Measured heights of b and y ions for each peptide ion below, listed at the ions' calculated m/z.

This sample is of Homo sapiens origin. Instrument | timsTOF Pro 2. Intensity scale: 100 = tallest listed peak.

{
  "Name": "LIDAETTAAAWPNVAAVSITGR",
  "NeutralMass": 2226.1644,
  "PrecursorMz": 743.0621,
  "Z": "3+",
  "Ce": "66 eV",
  "productMz": [175.119, 227.175, 232.140, 267.156, 333.188, 342.202, 446.272, 533.304, 542.282, 542.809, 632.373, 643.330, 671.367, 703.410, 744.377, 774.447, 815.415, 873.515, 886.452, 957.489, 987.558, 1084.611, 1143.568, 1270.690, 1341.727, 1412.765],
  "h": [46, 40, 29, 39, 29, 26, 22, 100, 28, 26, 31, 23, 16, 83, 9, 95, 14, 34, 16, 17, 31, 98, 20, 15, 29, 10],
  "ann": ["y1", "b2", "y2", "y5++", "y3", "b3", "y4", "y5", "b5", "y11++", "y6", "b6", "y13++", "y7", "b7", "y8", "b8", "y9", "b9", "b10", "y10", "y11", "b11", "y12", "y13", "y14"]
}

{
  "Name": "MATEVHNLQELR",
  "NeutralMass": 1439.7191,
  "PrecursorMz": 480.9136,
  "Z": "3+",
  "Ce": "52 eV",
  "productMz": [175.119, 288.203, 417.246, 545.304, 658.388, 772.431, 909.490],
  "h": [43, 58, 37, 43, 41, 100, 27],
  "ann": ["y1", "y2", "y3", "y4", "y5", "y6", "y7"]
}

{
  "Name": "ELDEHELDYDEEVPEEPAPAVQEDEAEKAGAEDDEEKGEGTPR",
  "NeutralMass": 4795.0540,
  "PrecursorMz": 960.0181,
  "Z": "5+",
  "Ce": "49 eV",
  "productMz": [175.119, 187.113, 243.134, 272.172, 358.161, 373.219, 430.241, 487.203, 491.212, 559.260, 559.283, 616.305, 624.262, 630.257, 744.400, 745.324, 753.305, 780.842, 844.890, 857.360, 866.389, 873.442, 909.411, 981.416, 986.403, 1002.485, 1066.964, 1117.512, 1131.486, 1144.479, 1154.492, 1232.539, 1259.506, 1361.582, 1388.549, 1432.619, 1454.612, 1489.640, 1517.591, 1560.677, 1590.708, 1616.660, 1688.772, 1817.815, 1888.852],
  "h": [35, 50, 64, 41, 56, 58, 65, 41, 48, 67, 39, 100, 95, 63, 100, 65, 99, 42, 51, 27, 35, 69, 57, 67, 38, 50, 35, 34, 35, 35, 8, 50, 25, 27, 33, 8, 19, 29, 31, 36, 48, 23, 32, 23, 17],
  "ann": ["y1", "y3++", "b2", "y2", "b3", "y3", "y4", "b4", "b8++", "y10++", "y5", "y6", "b5", "b10++", "y7", "y14++", "b6", "y15++", "y16++", "b14++", "b7", "y8", "y17++", "b8", "b16++", "y9", "y20++", "y10", "y21++", "b9", "b20++", "y11", "b10", "y12", "b11", "y13", "b25++", "y14", "b12", "y15", "y30++", "b13", "y16", "y17", "y18"]
}

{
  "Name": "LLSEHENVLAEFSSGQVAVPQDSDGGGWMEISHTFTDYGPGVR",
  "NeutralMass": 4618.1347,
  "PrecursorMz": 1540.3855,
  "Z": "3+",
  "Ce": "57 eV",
  "productMz": [428.262, 485.283, 580.309, 648.346, 668.818, 691.851, 709.352, 725.360, 763.373, 823.394, 864.421, 920.957, 922.463, 1011.489, 1035.547, 1106.584, 1112.537, 1135.003, 1235.627, 1305.072, 1336.628, 1354.606, 1382.695, 1390.125, 1439.659, 1449.712, 1469.727, 1575.715, 1578.755, 1613.781, 1741.839, 1792.805, 1840.908, 1911.945],
  "h": [81, 11, 78, 68, 46, 78, 51, 100, 76, 75, 65, 47, 77, 85, 32, 52, 24, 100, 23, 49, 49, 65, 25, 97, 72, 42, 65, 75, 43, 47, 48, 43, 11, 49],
  "ann": ["y4", "y5", "b5", "y6", "y12++", "b12++", "b6", "y13++", "y7", "b7", "y8", "b17++", "b8", "y9", "b9", "b10", "y10", "y21++", "b11", "y24++", "y12", "y25++", "b12", "y26++", "y27++", "y13", "b13", "y30++", "y14", "b15", "b16", "y34++", "b17", "b18"]
}

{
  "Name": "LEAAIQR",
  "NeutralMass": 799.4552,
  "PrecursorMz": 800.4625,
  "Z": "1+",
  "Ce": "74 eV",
  "productMz": [175.119, 243.134, 303.178, 314.171, 385.208, 416.262, 487.299, 498.292, 558.336, 687.378],
  "h": [38, 100, 27, 43, 26, 4, 32, 24, 39, 25],
  "ann": ["y1", "b2", "y2", "b3", "b4", "y3", "y4", "b5", "y5", "y6"]
}

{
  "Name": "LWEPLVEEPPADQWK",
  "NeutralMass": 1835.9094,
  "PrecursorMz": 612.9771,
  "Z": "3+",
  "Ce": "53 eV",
  "productMz": [333.192, 461.251, 526.266, 639.350, 738.419, 744.367, 841.420, 867.461, 970.463, 1408.711],
  "h": [26, 52, 59, 100, 88, 85, 14, 28, 31, 35],
  "ann": ["y2", "y3", "b4", "b5", "b6", "y6", "y7", "b7", "y8", "y12"]
}